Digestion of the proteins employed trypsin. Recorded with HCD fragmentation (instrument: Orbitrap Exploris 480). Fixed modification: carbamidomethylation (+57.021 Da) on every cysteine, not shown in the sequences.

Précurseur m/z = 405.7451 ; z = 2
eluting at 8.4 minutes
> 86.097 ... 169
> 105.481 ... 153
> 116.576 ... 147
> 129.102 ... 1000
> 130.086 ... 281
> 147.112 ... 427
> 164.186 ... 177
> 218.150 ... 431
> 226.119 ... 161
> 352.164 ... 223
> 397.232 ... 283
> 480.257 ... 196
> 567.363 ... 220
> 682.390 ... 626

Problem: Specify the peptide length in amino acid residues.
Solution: It has 7 residues.

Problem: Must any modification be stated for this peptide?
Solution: No modification to report.

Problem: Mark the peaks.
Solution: Imm-L/I = 86.097; y1-H2O = 129.102; y1-NH3 = 130.086; y1 = 147.112; y2 = 218.150; b2-H2O = 226.119; internal DVH = 352.164; prec-NH3^2+ = 397.232; b4 = 480.257; y5 = 567.363; y6 = 682.390

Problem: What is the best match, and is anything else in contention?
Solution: KDVHLAK
Assignment confidence: 0.99

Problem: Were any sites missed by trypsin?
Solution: Missed cleavage count: 1; located after K1.

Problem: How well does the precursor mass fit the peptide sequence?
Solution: Since the calculated m/z is 405.7452, the error works out to -0.4 ppm.

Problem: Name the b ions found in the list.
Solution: b4.

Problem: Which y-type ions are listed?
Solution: y1, y2, y5 and y6.